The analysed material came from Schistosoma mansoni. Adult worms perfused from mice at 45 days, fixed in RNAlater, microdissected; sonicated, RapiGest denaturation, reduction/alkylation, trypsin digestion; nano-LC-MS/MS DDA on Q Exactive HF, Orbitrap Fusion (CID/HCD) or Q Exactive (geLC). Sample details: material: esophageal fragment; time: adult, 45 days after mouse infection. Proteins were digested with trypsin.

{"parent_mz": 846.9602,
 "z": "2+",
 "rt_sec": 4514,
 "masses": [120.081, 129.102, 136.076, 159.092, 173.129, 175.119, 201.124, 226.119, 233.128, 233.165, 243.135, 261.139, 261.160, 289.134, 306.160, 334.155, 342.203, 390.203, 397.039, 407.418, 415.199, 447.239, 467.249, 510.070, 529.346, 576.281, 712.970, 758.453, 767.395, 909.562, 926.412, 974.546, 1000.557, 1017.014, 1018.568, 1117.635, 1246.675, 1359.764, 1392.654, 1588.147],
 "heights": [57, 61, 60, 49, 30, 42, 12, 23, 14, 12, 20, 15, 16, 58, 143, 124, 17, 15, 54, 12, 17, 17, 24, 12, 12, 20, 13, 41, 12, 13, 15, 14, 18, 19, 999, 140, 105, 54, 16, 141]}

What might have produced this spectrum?
WFIEVPYGATAGILR
Confidence: very strong, 99%
Other possibilities: none close

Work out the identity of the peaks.
120.081 (Imm-F), 136.076 (Imm-Y), 159.092 (Imm-W), 175.119 (y1), 233.165 (int FI-CO), 243.135 (int IE), 261.160 (int FI), 306.160 (a2), 334.155 (b2), 342.203 (int IEV), 390.203 (int FIE), 447.239 (b3), 529.346 (y5), 576.281 (b4), 758.453 (y8), 1000.557 (y10-H2O), 1018.568 (y10), 1117.635 (y11), 1246.675 (y12), 1359.764 (y13)

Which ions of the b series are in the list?
b2, b3 and b4.

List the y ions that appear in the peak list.
y1, y5, y8, y10, y11, y12 and y13.